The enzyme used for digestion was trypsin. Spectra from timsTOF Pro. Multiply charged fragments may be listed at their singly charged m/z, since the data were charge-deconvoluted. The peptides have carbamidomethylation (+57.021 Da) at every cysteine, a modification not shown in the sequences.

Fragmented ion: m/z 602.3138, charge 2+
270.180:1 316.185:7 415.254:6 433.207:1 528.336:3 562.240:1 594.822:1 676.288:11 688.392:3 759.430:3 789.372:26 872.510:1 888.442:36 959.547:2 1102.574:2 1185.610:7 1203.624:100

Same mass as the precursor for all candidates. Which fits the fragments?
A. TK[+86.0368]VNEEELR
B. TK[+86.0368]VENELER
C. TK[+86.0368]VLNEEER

TK[+86.0368]VLNEEER, labeled C.

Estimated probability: 0.90
Interpreted peaks:
y3: 433.207
y4: 562.240
y5: 676.288
y6: 789.372
y7: 888.442
y8: 1102.574
b2: 316.185
b3: 415.254
b4: 528.336
p: 1203.624